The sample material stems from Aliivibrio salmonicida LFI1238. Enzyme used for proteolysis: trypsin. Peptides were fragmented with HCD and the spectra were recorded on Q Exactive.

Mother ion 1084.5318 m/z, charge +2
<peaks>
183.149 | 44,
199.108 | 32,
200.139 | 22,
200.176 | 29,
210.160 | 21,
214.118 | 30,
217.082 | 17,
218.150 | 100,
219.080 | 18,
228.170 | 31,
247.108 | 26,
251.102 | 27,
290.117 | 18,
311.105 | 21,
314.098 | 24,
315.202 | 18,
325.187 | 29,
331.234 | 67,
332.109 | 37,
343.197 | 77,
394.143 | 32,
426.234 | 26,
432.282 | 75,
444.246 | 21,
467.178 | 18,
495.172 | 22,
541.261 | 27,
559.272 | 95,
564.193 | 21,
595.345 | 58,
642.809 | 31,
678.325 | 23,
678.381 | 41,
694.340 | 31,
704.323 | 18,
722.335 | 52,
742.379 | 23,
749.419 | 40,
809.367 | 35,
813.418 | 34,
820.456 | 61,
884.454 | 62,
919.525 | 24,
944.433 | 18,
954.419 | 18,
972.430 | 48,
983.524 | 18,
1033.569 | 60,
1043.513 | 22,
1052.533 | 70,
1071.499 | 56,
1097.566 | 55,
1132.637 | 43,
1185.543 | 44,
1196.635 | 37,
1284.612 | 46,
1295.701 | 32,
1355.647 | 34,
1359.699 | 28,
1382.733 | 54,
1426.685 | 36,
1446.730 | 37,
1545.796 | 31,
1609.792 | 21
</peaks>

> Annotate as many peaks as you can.
200.139 y2-H2O, 200.176 a2, 210.160 b2-H2O, 214.118 int. VN, 217.082 int. DT, 218.150 y2, 219.080 int. AM[Oxidation], 228.170 b2, 251.102 int. YS, 290.117 int. AAM[Oxidation], 311.105 int. M[Oxidation]Y, 314.098 int. DTD-H2O, 315.202 a3, 325.187 b3-H2O, 331.234 y3, 332.109 int. DTD, 343.197 b3, 426.234 b4-H2O, 432.282 y4, 444.246 b4, 467.178 int. TDYS, 495.172 int. DTDY, 541.261 b5-H2O, 559.272 b5, 595.345 y5, 642.809 b11++, 678.325 b12++, 678.381 y6-CH4SO, 694.340 a6, 704.323 b6-H2O, 722.335 b6, 742.379 y6, 749.419 y7-CH4SO, 809.367 b7, 813.418 y7, 820.456 y8-CH4SO, 884.454 y8, 919.525 y9-CH4SO, 944.433 a8, 954.419 b8-H2O, 972.430 b8, 983.524 y9, 1033.569 y10-CH4SO, 1052.533 prec-CH4SO++, 1071.499 b9, 1097.566 y10, 1132.637 y11-CH4SO, 1185.543 b10, 1196.635 y11, 1284.612 b11, 1295.701 y12-CH4SO, 1355.647 b12, 1359.699 y12, 1382.733 y13-CH4SO, 1426.685 b13, 1446.730 y13, 1545.796 y14-CH4SO, 1609.792 y14

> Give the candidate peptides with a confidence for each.
KVDTDYSYVNVAAM[Oxidation]YTLAK, 0.99

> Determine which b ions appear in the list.
b2, b3, b4, b5, b6, b7, b8, b9, b10, b11, b12 and b13.

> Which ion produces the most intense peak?
m/z 218.150 is y2: the last 2 residues (AK), charge 1+.

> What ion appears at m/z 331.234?
The signal at m/z 331.234 corresponds to y3, namely the last 3 residues (LAK), charge 1+.

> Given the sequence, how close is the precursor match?
Referenced to the computed m/z of 1084.5326, the error is -0.8 ppm.